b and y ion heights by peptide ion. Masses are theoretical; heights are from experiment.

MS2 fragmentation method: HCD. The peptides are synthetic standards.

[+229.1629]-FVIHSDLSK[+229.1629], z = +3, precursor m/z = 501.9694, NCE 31
589.391|999 <b3+>
464.758|849 <b6++>
463.308|599 <y2+>
778.451|500 <y5+>
363.729|390 <b4++>
476.307|370 <b2+>
576.392|370 <y3+>
691.419|300 <y4+>
407.245|210 <b5++>
376.276|170 <y1+>
458.258|150 <y6++>
521.300|100 <b7++>
377.239|60 <b1+>
726.450|60 <b4+>
564.816|40 <b8++>
288.700|20 <y3++>
915.510|20 <y6+>
514.801|10 <y7++>
928.509|10 <b6+>

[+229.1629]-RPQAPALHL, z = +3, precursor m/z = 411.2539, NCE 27
482.301|999 <b7++>
425.758|220 <b6++>
269.161|90 <y2+>
550.830|60 <b8++>
850.510|30 <b6+>
132.102|20 <y1+>
550.335|20 <y5+>
341.714|10 <b4++>
390.240|10 <b5++>
963.594|10 <b7+>

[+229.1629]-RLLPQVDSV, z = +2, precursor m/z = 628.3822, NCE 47
419.279|999 <b5++>
386.271|849 <b1+>
355.250|699 <b4++>
205.118|440 <y2+>
118.086|320 <y1+>
526.327|290 <b7++>
499.355|270 <b2+>
612.439|270 <b3+>
837.551|250 <b5+>
709.492|110 <b4+>
468.813|70 <b6++>
1051.646|50 <b7+>
644.325|30 <y6+>
320.145|20 <y3+>

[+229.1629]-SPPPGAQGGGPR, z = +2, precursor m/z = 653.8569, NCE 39
990.512|999 <y11+>
317.202|899 <b1+>
447.233|639 <y10++>
796.406|390 <y9+>
495.759|380 <y11++>
893.459|350 <y10+>
398.707|190 <y9++>
699.353|70 <y8+>
736.419|70 <b6+>
443.236|50 <y5+>
414.255|40 <b2+>
864.478|40 <b7+>
175.119|30 <y1+>
642.332|30 <y7+>
665.382|30 <b5+>
272.172|20 <y2+>
329.193|20 <y3+>
386.215|20 <y4+>
511.308|20 <b3+>
571.295|20 <y6+>
978.521|20 <b9+>
1035.542|20 <b10+>

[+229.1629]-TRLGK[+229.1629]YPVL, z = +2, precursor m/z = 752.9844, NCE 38
687.437|999 <b8++>
589.377|889 <b6++>
637.903|719 <b7++>
507.845|579 <b5++>
328.223|260 <y3+>
487.319|210 <b2+>
657.424|200 <b4+>
1018.650|200 <y7+>
905.566|180 <y6+>
231.170|130 <y2+>